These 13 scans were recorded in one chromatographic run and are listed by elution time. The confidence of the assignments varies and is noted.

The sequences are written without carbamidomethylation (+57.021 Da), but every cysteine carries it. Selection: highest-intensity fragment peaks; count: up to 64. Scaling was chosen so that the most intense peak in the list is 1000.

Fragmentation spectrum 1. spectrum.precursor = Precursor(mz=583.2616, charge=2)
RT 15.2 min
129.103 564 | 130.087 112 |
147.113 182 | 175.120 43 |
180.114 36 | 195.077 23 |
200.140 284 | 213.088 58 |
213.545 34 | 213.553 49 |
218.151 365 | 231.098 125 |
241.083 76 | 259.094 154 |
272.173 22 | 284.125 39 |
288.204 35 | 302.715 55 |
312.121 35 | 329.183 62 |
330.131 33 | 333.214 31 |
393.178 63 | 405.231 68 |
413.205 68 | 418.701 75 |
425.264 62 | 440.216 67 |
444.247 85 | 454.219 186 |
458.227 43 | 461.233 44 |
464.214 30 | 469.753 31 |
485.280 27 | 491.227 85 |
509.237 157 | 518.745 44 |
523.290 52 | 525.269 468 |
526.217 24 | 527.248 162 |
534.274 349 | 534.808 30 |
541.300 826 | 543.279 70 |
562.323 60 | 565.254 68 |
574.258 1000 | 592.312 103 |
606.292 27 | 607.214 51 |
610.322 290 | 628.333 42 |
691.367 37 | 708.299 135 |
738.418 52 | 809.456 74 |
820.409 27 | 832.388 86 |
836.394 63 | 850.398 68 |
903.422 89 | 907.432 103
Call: EEAKS(ph)PPEAK - almost certain, 99%
Precursor neutral mass: 1164.509 Da
Ions assigned:
- 147.113: y1
- 218.151: y2
- 444.247: y4
- 541.300: y5
- 708.299: y6
- 836.394: y7
- 418.701: y7^2+
- 907.432: y8
- 454.219: y8^2+
- 518.745: y9^2+
- 259.094: b2
- 330.131: b3
- 458.227: b4
- 129.103: y1-18
- 130.087: y1-17
- 200.140: y2-18
- 329.183: y3-18
- 523.290: y5-18
- 610.322: y6-98
- 738.418: y7-98
- 809.456: y8-98
- 405.231: y8-98^2+
- 469.753: y9-98^2+
- 241.083: b2-18
- 312.121: b3-18
- 440.216: b4-18
- 527.248: b5-98
- 607.214: b5-18
- 850.398: b8-98
- 231.098: a2
- 534.274: parent-98^2+
- 574.258: parent-18^2+

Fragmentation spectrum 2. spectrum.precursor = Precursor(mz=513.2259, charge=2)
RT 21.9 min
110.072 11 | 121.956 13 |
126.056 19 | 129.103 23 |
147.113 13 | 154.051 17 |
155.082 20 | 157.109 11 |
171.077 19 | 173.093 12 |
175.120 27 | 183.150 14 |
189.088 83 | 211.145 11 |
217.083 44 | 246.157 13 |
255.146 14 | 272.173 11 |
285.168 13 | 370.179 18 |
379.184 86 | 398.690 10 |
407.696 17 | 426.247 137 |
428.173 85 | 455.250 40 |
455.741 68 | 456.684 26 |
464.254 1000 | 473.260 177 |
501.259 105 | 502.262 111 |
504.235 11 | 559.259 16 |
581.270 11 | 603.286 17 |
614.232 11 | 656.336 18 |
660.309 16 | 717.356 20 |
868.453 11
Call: LGPGSS(ph)GGSAR - about even, 55%; LGPGSSGGS(ph)AR - less likely, 30%
Localization is not certain.
Precursor neutral mass: 1024.437 Da
Ions assigned, taking the likeliest candidate:
- 175.120: y1
- 246.157: y2
- 614.232: y6
- 428.173: y9^2+
- 456.684: y10^2+
- 157.109: y1-18
- 603.286: y7-98
- 660.309: y8-98
- 379.184: y9-98^2+
- 407.696: y10-98^2+

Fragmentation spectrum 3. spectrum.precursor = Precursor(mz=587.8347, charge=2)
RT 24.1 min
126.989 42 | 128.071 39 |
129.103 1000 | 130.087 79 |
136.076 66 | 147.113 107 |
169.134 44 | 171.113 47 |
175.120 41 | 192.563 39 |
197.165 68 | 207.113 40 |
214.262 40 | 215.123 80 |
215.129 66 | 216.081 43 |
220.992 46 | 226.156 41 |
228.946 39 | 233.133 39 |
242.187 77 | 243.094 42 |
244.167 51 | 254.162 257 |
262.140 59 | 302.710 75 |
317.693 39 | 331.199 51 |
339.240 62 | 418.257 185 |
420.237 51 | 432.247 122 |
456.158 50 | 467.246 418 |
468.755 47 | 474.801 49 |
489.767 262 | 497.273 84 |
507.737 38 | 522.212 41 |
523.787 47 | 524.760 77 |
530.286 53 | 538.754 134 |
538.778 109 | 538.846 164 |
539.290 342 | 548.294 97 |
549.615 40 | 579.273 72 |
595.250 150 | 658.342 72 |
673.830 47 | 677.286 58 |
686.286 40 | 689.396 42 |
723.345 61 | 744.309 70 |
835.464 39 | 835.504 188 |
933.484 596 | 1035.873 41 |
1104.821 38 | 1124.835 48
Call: KIPLKPS(ph)PSK - highly likely, 95%
Precursor neutral mass: 1173.655 Da
Ions assigned:
- 147.113: y1
- 331.199: y3
- 595.250: y5
- 723.345: y6
- 933.484: y8
- 467.246: y8^2+
- 523.787: y9^2+
- 242.187: b2
- 339.240: b3
- 129.103: y1-18
- 130.087: y1-17
- 497.273: y5-98
- 835.504: y8-98
- 418.257: y8-98^2+
- 474.801: y9-98^2+
- 538.846: parent-98^2+

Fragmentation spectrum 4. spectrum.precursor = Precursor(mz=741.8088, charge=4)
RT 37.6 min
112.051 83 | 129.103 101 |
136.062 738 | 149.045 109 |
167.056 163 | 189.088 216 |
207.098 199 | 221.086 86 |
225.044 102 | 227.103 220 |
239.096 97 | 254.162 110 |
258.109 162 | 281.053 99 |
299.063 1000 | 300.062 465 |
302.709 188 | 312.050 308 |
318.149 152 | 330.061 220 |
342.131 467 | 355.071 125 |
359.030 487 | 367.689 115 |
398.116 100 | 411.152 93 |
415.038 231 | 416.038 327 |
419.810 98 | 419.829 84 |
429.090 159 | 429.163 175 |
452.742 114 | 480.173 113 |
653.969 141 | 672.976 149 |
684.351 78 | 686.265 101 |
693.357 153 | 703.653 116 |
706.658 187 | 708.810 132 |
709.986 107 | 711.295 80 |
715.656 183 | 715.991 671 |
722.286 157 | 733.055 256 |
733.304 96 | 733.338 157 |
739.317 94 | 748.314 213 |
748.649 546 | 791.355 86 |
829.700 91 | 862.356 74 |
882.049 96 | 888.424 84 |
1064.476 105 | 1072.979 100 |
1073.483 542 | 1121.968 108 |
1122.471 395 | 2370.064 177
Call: RPGTQGHLGPEKEEEES(ph)DGEPEDSSTS - about even, 60%
Precursor neutral mass: 2963.206 Da
Ions assigned:
- 207.098: y2
- 722.286: y7
- 254.162: b2
- 367.689: b7^2+
- 452.742: b9^2+
- 1121.968: b20^2+
- 748.314: b20^3+
- 189.088: y2-18
- 1072.979: b20-98^2+
- 748.649: b20^3+ iso1

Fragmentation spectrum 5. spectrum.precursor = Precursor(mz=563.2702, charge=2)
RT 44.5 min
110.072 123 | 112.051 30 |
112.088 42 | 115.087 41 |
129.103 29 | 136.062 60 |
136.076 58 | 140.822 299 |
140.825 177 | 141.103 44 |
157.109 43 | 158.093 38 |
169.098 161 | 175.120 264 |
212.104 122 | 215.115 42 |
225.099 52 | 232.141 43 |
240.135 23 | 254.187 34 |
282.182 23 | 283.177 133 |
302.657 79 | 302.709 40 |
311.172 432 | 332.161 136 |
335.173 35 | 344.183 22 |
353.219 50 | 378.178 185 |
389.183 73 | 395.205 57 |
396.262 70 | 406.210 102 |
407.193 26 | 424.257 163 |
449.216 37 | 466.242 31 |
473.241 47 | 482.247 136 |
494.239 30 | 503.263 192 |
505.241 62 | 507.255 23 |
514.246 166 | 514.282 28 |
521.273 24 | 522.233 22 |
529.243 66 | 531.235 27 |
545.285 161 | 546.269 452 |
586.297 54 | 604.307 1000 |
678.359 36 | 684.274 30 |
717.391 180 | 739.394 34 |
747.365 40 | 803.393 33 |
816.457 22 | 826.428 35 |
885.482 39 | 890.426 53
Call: AAS(ph)VIPGSTSR - almost certain, 99%
Precursor neutral mass: 1124.526 Da
Ions assigned:
- 175.120: y1
- 507.255: y5
- 604.307: y6
- 302.657: y6^2+
- 717.391: y7
- 816.457: y8
- 522.233: b5
- 157.109: y1-18
- 158.093: y1-17
- 586.297: y6-18
- 885.482: y9-98
- 212.104: b3-98
- 311.172: b4-98
- 424.257: b5-98
- 115.087: a2
- 494.239: a5
- 514.282: parent-98^2+
- 112.088: imm R-17

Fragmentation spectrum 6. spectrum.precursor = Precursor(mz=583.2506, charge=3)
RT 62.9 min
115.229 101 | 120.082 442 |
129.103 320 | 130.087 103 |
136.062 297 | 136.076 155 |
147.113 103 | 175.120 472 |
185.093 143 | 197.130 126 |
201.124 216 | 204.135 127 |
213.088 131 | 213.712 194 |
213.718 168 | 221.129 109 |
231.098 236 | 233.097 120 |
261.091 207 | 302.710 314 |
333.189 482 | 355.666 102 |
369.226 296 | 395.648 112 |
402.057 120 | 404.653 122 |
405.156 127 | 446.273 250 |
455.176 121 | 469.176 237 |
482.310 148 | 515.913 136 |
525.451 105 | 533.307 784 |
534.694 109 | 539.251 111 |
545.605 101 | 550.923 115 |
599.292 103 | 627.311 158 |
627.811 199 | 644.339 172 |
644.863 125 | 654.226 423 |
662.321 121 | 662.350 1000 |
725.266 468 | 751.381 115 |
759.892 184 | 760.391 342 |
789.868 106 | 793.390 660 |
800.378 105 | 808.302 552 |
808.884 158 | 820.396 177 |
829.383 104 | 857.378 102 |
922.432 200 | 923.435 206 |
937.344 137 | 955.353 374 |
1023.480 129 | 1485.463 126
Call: RGSS(ph)DAATEMESLSAR - about even, 55%; RGS(ph)SDAATEMESLSAR - about even, 45%
Localization is not certain.
Precursor neutral mass: 1746.730 Da
Ions assigned, taking the likeliest candidate:
- 175.120: y1
- 333.189: y3
- 446.273: y4
- 533.307: y5
- 662.350: y6
- 793.390: y7
- 922.432: y8
- 1023.480: y9
- 654.226: b6
- 725.266: b7
- 955.353: b9
- 644.339: y6-18
- 539.251: y10-17^2+
- 808.302: b8-18
- 404.653: b8-18^2+
- 857.378: b9-98
- 937.344: b9-18
- 469.176: b9-18^2+
- 534.694: b10-18^2+
- 201.124: int SL
- 213.088: int TE-18
- 231.098: int TE
- 233.097: int EM-28
- 261.091: int EM
- 405.156: b8-18^2+ iso1
- 923.435: y8 iso1

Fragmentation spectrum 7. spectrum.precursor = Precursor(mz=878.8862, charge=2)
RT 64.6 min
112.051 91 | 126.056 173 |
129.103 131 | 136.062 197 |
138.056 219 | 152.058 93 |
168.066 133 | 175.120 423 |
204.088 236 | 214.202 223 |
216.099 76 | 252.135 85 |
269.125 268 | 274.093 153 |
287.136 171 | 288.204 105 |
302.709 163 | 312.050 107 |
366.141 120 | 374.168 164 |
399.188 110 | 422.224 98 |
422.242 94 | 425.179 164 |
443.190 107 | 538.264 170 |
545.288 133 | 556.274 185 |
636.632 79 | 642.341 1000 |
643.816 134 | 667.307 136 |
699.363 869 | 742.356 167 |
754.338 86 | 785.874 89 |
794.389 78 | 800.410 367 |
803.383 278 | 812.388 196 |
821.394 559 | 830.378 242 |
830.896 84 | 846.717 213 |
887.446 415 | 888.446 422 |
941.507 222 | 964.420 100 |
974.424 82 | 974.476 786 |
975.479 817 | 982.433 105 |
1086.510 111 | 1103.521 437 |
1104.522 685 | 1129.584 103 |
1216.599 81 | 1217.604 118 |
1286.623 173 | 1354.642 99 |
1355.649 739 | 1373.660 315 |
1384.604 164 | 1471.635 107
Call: ASQSS(ph)LESSTGPPCIR - highly likely, 85%; ASQS(ph)SLESSTGPPCIR - less likely, 10%
Localization is not certain.
Precursor neutral mass: 1755.758 Da
Ions assigned, taking the likeliest candidate:
- 175.120: y1
- 288.204: y2
- 545.288: y4
- 642.341: y5
- 699.363: y6
- 800.410: y7
- 887.446: y8
- 974.476: y9
- 1103.521: y10
- 1216.599: y11
- 287.136: b3
- 374.168: b4
- 269.125: b3-18
- 443.190: b5-98
- 556.274: b6-98
- 252.135: int GPP
- 888.446: y8 iso1
- 975.479: y9 iso1
- 1217.604: y11 iso1

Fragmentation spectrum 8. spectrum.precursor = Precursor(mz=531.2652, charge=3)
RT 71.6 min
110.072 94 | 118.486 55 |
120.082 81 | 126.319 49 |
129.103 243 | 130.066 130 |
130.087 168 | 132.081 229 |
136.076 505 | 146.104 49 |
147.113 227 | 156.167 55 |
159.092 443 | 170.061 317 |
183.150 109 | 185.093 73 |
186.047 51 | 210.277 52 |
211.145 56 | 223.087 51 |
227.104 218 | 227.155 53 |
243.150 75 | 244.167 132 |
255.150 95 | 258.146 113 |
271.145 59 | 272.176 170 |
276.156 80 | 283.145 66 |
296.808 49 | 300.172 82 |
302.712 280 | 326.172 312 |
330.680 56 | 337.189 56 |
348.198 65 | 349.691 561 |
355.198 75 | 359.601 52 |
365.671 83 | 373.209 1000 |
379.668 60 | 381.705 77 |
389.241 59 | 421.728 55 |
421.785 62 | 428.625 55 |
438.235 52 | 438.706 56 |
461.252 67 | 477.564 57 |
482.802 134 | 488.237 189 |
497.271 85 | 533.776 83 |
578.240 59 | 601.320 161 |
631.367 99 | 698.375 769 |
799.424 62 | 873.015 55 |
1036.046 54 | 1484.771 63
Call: WLKS(ph)PTTPIDPEK - highly likely, 95%
Precursor neutral mass: 1590.774 Da
Ions assigned:
- 147.113: y1
- 276.156: y2
- 373.209: y3
- 488.237: y4
- 601.320: y5
- 698.375: y6
- 349.691: y6^2+
- 799.424: y7
- 300.172: b2
- 129.103: y1-18
- 130.087: y1-17
- 258.146: y2-18
- 355.198: y3-18
- 533.776: y10-98^2+
- 578.240: b4-17
- 348.198: b6-98^2+
- 438.706: b7-18^2+
- 272.176: a2
- 183.150: int PI-28
- 211.145: int PI
- 227.104: int PE
- 326.172: int PID
- 159.092: imm W

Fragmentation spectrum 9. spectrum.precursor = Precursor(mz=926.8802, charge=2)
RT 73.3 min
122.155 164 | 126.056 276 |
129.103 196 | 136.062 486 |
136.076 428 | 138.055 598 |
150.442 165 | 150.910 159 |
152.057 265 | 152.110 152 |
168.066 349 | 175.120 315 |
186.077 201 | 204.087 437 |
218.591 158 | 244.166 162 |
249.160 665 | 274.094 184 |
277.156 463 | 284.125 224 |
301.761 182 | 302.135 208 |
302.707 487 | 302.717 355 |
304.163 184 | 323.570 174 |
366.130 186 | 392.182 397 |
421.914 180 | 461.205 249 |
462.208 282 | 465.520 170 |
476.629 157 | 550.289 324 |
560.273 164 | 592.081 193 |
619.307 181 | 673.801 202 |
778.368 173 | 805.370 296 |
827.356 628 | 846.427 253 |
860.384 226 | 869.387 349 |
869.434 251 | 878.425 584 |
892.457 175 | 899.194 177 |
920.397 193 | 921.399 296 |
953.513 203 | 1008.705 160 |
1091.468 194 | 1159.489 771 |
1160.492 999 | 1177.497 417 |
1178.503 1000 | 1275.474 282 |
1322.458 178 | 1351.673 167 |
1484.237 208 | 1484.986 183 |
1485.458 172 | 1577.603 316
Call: LYDSVSS(ph)TDGEDSLER - about even, 40%; LYDSVS(ph)STDGEDSLER - less likely, 35%; LYDSVSST(ph)DGEDSLER - less likely, 25%
Localization is not certain.
Precursor neutral mass: 1851.746 Da
Ions assigned, taking the likeliest candidate:
- 175.120: y1
- 304.163: y2
- 619.307: y5
- 805.370: y7
- 920.397: y8
- 1275.474: y11
- 277.156: b2
- 392.182: b3
- 1177.497: y11-98
- 461.205: b4-18
- 560.273: b5-18
- 249.160: a2
- 284.125: int DSV-18
- 302.135: int DSV
- 366.130: int YDS
- 136.076: imm Y

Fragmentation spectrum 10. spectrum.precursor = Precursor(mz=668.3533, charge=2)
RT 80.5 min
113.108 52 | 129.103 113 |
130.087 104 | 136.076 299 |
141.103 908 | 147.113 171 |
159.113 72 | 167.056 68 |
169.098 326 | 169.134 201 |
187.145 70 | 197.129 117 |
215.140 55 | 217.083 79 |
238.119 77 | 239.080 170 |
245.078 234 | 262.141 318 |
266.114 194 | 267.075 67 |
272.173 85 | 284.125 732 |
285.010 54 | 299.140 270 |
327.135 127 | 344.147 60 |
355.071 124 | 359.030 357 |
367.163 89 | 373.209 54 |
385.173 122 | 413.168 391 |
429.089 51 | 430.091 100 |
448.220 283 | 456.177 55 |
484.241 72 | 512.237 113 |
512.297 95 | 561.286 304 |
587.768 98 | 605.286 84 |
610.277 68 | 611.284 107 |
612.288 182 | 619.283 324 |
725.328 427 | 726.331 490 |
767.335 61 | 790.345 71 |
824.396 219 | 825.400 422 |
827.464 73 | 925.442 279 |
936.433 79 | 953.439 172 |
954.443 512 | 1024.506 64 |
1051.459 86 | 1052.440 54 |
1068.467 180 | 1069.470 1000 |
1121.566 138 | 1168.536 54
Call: LTPVSLSNS(ph)PIK - more likely than not, 80%; LTPVSLS(ph)NSPIK - less likely, 10%
Localization is not certain.
Precursor neutral mass: 1334.692 Da
Ions assigned, taking the likeliest candidate:
- 147.113: y1
- 725.328: y6
- 925.442: y8
- 1024.506: y9
- 1121.566: y10
- 561.286: y10^2+
- 215.140: b2
- 129.103: y1-18
- 130.087: y1-17
- 827.464: y8-98
- 512.297: y10-98^2+
- 197.129: b2-18
- 187.145: a2

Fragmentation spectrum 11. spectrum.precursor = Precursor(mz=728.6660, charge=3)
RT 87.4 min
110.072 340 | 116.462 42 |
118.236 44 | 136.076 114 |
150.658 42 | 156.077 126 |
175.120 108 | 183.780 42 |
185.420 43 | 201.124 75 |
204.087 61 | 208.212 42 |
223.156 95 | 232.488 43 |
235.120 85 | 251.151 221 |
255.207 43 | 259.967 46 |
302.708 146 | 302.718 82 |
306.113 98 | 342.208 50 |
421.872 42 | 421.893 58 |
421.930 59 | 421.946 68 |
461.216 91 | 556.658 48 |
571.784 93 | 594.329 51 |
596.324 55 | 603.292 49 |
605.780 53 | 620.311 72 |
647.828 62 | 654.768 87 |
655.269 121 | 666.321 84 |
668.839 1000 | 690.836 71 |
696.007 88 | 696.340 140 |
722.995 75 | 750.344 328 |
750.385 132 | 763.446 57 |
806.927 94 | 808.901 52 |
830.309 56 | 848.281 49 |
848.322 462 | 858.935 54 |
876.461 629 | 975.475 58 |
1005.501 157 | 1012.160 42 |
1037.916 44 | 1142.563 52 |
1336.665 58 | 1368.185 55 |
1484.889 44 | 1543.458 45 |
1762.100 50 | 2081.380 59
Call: HLS(ph)DSLDPPHEPLFAGTDR - about even, 60%; HLSDS(ph)LDPPHEPLFAGTDR - less likely, 30%
Localization is not certain.
Precursor neutral mass: 2182.976 Da
Ions assigned, taking the likeliest candidate:
- 175.120: y1
- 666.321: y6
- 876.461: y8
- 1005.501: y9
- 1142.563: y10
- 571.784: y10^2+
- 620.311: y11^2+
- 1336.665: y12
- 668.839: y12^2+
- 251.151: b2
- 848.322: b7
- 654.768: b11^2+
- 750.344: b7-98
- 830.309: b7-18
- 605.780: b11-98^2+
- 223.156: a2
- 696.007: parent-98^3+
- 722.995: parent-17^3+
- 201.124: int SL
- 235.120: int PH
- 461.216: int PPHE
- 110.072: imm H
- 655.269: b11^2+ iso1
- 696.340: parent-98^3+ iso1

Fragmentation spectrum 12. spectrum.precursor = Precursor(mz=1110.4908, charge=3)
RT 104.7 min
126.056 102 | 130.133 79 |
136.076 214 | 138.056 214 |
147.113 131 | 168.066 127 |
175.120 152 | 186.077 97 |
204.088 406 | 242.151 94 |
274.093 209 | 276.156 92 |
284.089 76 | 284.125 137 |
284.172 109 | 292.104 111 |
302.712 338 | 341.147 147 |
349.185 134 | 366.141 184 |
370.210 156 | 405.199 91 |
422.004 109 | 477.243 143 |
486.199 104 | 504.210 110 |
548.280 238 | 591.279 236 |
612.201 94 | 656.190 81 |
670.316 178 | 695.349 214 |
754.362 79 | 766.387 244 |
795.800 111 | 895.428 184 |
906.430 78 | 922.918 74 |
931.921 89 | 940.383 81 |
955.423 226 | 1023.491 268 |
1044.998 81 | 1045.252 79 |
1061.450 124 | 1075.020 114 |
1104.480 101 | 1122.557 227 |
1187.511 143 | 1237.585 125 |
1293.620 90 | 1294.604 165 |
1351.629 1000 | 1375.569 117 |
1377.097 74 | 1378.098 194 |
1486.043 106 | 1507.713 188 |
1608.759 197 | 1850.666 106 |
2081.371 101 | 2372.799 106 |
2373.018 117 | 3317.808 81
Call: SASACST(ph)PTHTPQDSLTGVGGDVQEAFAQSSR - less likely, 25%; SASACSTPTHT(ph)PQDSLTGVGGDVQEAFAQSSR - less likely, 25%; SASACS(ph)TPTHTPQDSLTGVGGDVQEAFAQSSR - less likely, 15%; SAS(ph)ACSTPTHTPQDSLTGVGGDVQEAFAQSSR - less likely, 15%
Localization is not certain.
Precursor neutral mass: 3328.451 Da
Ions assigned, taking the likeliest candidate:
- 175.120: y1
- 349.185: y3
- 477.243: y4
- 548.280: y5
- 695.349: y6
- 766.387: y7
- 895.428: y8
- 1023.491: y9
- 1122.557: y10
- 1237.585: y11
- 1294.604: y12
- 1351.629: y13
- 1507.713: y15
- 754.362: y15^2+
- 1608.759: y16
- 1075.020: y21^2+
- 940.383: b18^2+
- 795.800: b15-18^2+
- 1104.480: parent-18^3+
- 341.147: int PQD

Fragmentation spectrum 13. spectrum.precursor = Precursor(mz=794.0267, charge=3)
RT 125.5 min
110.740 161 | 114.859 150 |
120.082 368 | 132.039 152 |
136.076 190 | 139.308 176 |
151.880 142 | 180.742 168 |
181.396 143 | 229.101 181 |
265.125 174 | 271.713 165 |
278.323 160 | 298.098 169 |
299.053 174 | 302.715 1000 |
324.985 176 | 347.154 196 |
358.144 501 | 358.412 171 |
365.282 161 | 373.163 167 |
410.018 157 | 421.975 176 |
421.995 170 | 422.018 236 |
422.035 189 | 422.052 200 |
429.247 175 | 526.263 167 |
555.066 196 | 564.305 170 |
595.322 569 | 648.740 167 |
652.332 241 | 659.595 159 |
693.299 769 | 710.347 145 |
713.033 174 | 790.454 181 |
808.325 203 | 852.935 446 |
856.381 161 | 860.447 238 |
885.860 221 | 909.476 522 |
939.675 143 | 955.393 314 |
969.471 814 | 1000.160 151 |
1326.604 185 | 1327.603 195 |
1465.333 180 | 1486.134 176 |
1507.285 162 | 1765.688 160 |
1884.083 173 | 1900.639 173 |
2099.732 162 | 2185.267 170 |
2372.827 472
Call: GPYPPSQEIPMEVFDPS(ph)PQGK - highly likely, 90%
Precursor neutral mass: 2379.058 Da
Ions assigned:
- 429.247: y4
- 693.299: y6
- 347.154: y6^2+
- 808.325: y7
- 955.393: y8
- 856.381: b8
- 969.471: b9
- 1326.604: b12
- 595.322: y6-98
- 710.347: y7-98
- 358.144: int PME
- 652.332: int PPSQEI
- 120.082: imm F
- 136.076: imm Y
- 1327.603: b12 iso1

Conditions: Sample source (organism): Homo sapiens. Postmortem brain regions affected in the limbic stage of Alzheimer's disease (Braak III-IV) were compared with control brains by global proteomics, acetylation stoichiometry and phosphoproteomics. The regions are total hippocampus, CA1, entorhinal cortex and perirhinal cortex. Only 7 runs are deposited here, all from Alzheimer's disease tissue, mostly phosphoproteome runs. Cryostat sections lysed in SDS/DTT, alkylated, ethanol precipitated; lysines chemically acetylated with NAS-d3 for global/acetylome, or Fe(III)-IMAC phosphopeptide enrichment; tryptic digestion; nanoLC C18 on Q Exactive HF-X, top20 or top15 DDA. Experimental condition: material: brain tissue, perirhinal cortex; clinical group: Alzheimer's disease (Braak stage III-IV); extract: Fe(III)-IMAC phosphopeptide enrichment. For digestion, trypsin was used. How were the ions fragmented? By HCD.